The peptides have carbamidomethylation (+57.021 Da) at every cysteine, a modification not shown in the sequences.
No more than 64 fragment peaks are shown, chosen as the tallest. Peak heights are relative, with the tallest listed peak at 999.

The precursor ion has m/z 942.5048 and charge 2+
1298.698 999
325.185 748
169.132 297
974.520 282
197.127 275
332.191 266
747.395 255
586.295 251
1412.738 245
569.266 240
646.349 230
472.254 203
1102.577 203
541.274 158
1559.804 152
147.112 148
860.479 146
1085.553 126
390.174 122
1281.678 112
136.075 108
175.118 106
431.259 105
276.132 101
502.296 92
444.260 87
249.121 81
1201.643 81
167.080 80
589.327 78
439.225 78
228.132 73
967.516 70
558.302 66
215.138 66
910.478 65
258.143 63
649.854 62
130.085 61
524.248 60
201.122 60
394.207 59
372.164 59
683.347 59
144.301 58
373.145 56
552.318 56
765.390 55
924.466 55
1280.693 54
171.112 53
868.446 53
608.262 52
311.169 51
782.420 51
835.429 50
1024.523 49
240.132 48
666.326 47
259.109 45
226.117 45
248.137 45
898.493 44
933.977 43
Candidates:
* PVQFNPVQNLTGSAVGQK, probability 99%
Theoretical neutral mass: 1882.9901 Da; Precursor mass error: +2.6 ppm; Bond coverage: 15 of 17; Measured neutral mass: 1882.995 Da; Cleavage: one end was not made by the enzyme
Fragment assignments:
| m/z | ion |
|---|---|
| 147.112 | y1 |
| 332.191 | y3 |
| 431.259 | y4 |
| 502.296 | y5 |
| 589.327 | y6 |
| 646.349 | y7 |
| 747.395 | y8 |
| 860.479 | y9 |
| 974.520 | y10 |
| 1102.577 | y11 |
| 1201.643 | y12 |
| 1298.698 | y13 |
| 649.854 | y13^2 |
| 1412.738 | y14 |
| 1559.804 | y15 |
| 197.127 | b2 |
| 325.185 | b3 |
| 472.254 | b4 |
| 586.295 | b5 |
| 683.347 | b6 |
| 782.420 | b7 |
| 910.478 | b8 |
| 1024.523 | b9 |
| 130.085 | y1-NH3 |
| 258.143 | y2-NH3 |
| 1085.553 | y11-NH3 |
| 1280.693 | y13-H2O |
| 1281.678 | y13-NH3 |
| 835.429 | y16-H2O^2 |
| 569.266 | b5-NH3 |
| 666.326 | b6-NH3 |
| 765.390 | b7-NH3 |
| 169.132 | a2 |
| 444.260 | a4 |
| 558.302 | a5 |
| 933.977 | parent-NH3^2 |
| 171.112 | AV internal |
| 215.138 | LT internal |
| 228.132 | VQ internal |
| 248.137 | QF-CO internal |
| 276.132 | QF internal |
| 311.169 | NPV internal |
| 390.174 | QFN internal |
| 439.225 | NPVQ internal |

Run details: The digesting enzyme was trypsin. Acquisition details: instrument Q Exactive Plus, fragmentation HCD.